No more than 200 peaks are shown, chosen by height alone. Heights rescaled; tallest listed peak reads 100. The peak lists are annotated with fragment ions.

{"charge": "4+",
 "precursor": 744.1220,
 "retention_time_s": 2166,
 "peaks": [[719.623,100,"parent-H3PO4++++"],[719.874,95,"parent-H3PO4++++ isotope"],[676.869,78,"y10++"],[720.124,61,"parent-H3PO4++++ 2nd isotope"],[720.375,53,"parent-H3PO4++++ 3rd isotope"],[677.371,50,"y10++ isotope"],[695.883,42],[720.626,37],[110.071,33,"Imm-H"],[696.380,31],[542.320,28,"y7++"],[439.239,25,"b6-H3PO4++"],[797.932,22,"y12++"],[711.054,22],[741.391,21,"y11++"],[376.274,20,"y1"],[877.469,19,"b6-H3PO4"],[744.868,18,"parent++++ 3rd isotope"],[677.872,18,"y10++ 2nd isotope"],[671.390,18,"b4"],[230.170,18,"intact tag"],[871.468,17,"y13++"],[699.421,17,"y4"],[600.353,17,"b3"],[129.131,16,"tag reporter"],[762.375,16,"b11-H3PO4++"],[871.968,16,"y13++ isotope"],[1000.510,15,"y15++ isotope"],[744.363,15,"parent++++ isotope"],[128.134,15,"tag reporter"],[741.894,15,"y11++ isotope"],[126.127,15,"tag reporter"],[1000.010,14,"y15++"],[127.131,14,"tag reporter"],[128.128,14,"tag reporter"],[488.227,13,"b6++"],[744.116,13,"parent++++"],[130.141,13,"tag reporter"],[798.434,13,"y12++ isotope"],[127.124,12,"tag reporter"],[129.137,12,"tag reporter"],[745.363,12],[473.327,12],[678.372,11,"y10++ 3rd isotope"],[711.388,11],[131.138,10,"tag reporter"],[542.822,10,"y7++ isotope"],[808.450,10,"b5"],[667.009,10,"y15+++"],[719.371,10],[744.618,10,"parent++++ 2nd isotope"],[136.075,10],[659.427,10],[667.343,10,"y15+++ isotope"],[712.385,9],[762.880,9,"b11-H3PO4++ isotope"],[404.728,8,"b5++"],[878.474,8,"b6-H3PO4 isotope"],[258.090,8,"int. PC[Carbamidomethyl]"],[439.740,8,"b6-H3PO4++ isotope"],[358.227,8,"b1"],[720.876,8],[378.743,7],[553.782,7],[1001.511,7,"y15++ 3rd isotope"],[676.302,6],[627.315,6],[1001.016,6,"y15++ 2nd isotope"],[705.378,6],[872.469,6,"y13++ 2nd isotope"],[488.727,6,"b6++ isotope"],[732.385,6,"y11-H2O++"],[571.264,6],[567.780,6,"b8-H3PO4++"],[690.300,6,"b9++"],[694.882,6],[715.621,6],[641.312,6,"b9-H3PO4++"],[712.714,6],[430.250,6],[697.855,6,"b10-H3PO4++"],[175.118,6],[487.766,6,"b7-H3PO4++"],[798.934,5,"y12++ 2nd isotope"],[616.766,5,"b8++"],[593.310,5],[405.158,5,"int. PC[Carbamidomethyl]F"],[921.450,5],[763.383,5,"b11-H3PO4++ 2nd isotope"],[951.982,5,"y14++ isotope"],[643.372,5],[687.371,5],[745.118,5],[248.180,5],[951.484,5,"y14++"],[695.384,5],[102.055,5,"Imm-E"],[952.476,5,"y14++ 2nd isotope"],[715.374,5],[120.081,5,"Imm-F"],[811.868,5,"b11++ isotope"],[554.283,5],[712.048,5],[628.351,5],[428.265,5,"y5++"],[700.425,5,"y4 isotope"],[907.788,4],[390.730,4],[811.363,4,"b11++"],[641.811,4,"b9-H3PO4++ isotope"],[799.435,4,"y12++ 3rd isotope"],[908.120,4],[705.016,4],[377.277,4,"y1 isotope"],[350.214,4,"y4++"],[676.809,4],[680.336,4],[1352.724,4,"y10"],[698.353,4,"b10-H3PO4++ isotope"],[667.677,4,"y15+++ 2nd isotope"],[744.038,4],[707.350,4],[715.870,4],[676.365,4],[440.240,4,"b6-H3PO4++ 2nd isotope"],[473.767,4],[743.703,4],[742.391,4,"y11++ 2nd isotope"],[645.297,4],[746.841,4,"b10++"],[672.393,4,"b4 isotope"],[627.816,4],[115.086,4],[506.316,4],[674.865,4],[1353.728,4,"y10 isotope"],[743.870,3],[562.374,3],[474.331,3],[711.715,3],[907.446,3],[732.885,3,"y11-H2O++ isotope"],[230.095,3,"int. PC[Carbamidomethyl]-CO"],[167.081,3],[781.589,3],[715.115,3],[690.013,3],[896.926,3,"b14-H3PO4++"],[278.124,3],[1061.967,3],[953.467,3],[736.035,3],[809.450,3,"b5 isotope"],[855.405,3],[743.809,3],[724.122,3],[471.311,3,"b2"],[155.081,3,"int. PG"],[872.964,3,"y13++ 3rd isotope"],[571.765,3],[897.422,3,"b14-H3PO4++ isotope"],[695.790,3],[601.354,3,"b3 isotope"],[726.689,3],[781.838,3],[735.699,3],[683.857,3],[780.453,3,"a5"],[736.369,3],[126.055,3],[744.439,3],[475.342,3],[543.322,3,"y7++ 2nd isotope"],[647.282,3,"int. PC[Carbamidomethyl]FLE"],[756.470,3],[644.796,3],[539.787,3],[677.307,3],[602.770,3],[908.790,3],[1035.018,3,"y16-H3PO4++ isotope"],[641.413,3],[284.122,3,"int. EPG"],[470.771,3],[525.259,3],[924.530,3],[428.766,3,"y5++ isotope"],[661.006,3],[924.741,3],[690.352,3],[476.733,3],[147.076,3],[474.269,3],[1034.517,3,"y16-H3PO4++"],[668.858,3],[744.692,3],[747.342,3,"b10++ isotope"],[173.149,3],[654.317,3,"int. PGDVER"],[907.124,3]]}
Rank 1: [TMT6plex]-QIEAHS[Phospho]PC[Carbamidomethyl]FLEPGDVERPPEK[TMT6plex] - 99%
Modified residues: a TMT 6/10/11-plex tag on the N-terminus, phosphorylation on S6, carbamidomethylation on C8 and a TMT 6/10/11-plex tag on K21
Chemical formula: C122[13C]8H204N31[15N]2O42PS
Error: +2.7 ppm
Intensity explained: 71%
Backbone bonds with an ion: 15 of 20
Observed mass: 2972.459 Da
Order not fixed by the main ion series: P12-D14, V15-E16, P18-E20

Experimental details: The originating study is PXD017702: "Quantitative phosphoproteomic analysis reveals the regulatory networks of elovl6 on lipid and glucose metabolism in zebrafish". Sample origin: Danio rerio. Sample details: material: liver; extract: IMAC phosphopeptide enrichment; tmt mix: wild type and elovl6 knockout livers. Enzymatic digestion was performed using trypsin. MS/MS on Q Exactive Plus, fragmentation by HCD.